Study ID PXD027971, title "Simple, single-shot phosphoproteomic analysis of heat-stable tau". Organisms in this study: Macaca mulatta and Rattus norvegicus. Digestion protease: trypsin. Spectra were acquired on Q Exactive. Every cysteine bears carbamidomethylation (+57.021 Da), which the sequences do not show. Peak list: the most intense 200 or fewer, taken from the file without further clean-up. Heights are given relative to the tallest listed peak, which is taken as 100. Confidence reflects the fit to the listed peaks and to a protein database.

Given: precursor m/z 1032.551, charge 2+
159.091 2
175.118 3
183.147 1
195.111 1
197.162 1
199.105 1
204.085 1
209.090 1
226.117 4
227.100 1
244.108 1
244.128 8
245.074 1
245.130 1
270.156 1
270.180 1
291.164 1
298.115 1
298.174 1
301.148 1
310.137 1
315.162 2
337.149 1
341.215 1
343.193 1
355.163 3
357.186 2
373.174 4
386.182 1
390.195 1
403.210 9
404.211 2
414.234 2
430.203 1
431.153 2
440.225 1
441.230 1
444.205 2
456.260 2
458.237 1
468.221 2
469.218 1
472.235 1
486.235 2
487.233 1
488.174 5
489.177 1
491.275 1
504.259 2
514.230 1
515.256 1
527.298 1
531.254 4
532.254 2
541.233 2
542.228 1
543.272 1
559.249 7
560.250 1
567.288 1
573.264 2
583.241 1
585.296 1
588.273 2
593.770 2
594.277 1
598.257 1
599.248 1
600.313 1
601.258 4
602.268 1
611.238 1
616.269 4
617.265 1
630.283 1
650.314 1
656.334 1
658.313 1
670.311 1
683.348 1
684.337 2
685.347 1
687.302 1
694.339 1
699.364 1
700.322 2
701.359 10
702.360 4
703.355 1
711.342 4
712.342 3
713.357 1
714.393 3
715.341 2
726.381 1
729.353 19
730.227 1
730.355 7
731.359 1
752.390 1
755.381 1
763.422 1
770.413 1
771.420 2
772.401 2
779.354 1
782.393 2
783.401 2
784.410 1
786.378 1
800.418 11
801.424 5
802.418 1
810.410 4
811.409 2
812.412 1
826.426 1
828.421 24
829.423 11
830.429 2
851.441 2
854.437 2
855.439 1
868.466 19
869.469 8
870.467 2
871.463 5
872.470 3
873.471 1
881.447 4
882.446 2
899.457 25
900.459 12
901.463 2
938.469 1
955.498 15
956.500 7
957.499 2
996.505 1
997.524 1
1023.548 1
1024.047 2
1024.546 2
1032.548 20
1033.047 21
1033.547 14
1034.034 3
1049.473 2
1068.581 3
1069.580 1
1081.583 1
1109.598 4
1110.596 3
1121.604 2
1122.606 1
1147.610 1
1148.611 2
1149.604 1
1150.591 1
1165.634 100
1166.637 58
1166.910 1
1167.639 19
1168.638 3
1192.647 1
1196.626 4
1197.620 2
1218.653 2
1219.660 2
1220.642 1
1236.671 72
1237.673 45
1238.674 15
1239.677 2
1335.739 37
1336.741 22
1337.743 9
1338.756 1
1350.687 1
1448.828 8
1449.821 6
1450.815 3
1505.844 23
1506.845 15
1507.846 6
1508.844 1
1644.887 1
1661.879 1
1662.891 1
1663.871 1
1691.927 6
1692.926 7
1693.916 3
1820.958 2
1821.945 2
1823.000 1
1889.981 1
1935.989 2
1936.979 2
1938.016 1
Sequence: KDEWGLVAPISPGPLTPMR
Certainty: near certain
Calculated mass: 2063.0874 Da
Bonds covered: 16 of 18
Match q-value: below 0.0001
Neutral mass: 2063.087 Da
Peaks accounted for: y1+ = 175.118, y3+ = 403.210, y4+ = 504.259, y6+ = 714.393, y7+ = 771.420, y8+ = 868.466, y9+ = 955.498, y10+ = 1068.581, y11+ = 1165.634, y12+ = 1236.671, y13+ = 1335.739, y14+ = 1448.828, y15+ = 1505.844, y16+ = 1691.927, y17+ = 1820.958, y18+ = 1935.989, b2+ = 244.128, b3+ = 373.174, b4+ = 559.249, b5+ = 616.269, b6+ = 729.353, b7+ = 828.421, b8+ = 899.457, b9+ = 996.505, b10+ = 1109.598, b11+ = 1196.626, b13+ = 1350.687, b16+ = 1661.879, b18+ = 1889.981, y3-NH3+ = 386.182, y5-NH3+ = 600.313, y8-NH3+ = 851.441, y9-NH3+ = 938.469, y11-NH3+ = 1148.611, y12-H2O+ = 1218.653, b2-H2O+ = 226.117, b2-NH3+ = 227.100, b3-H2O+ = 355.163, b4-H2O+ = 541.233, b5-H2O+ = 598.257, b5-NH3+ = 599.248, b6-H2O+ = 711.342, b7-H2O+ = 810.410, b8-H2O+ = 881.447, b15-NH3++ = 772.401, b17-NH3++ = 871.463, a4+ = 531.254, a5+ = 588.273, a6+ = 701.359, a11+ = 1168.638, p-H2O++ = 1023.548, p++ = 1032.548, internal-TP = 199.105, internal-WG = 244.108, internal-DE = 245.074, internal-GLV = 270.180, internal-PIS = 298.174, internal-GLVA = 341.215, internal-DEW = 431.153, internal-WGLV = 456.260, internal-EWGL = 486.235, internal-DEWG = 488.174, immonium W = 159.091, b2+ isotope = 245.130, y3+ isotope = 404.211, internal-DEWG isotope = 489.177, a4+ isotope = 532.254, b4+ isotope = 560.250, a6+ isotope = 702.360, b6-H2O+ isotope = 712.342, b6+ isotope = 730.355, b6+ 2nd isotope = 731.359, b7-H2O+ isotope = 811.409, b7-H2O+ 2nd isotope = 812.412, b7+ isotope = 829.423, b7+ 2nd isotope = 830.429, y8+ isotope = 869.469, y8+ 2nd isotope = 870.467, b8-H2O+ isotope = 882.446, b8+ isotope = 900.459, b8+ 2nd isotope = 901.463, y9+ isotope = 956.500, y9+ 2nd isotope = 957.499, p++ isotope = 1033.047, p++ 2nd isotope = 1033.547, y10+ isotope = 1069.580, b10+ isotope = 1110.596, y11-NH3+ isotope = 1149.604, y11+ isotope = 1166.637, y11+ 2nd isotope = 1167.639, b11+ isotope = 1197.620, y12-H2O+ isotope = 1219.660, y12+ isotope = 1237.673, y12+ 2nd isotope = 1238.674, y12+ 3rd isotope = 1239.677, y13+ isotope = 1336.741, y13+ 2nd isotope = 1337.743, y13+ 3rd isotope = 1338.756, y14+ isotope = 1449.821, y14+ 2nd isotope = 1450.815, y15+ isotope = 1506.845, y15+ 2nd isotope = 1507.846, y15+ 3rd isotope = 1508.844, b16+ isotope = 1662.891, y16+ isotope = 1692.926, y16+ 2nd isotope = 1693.916, y18+ isotope = 1936.979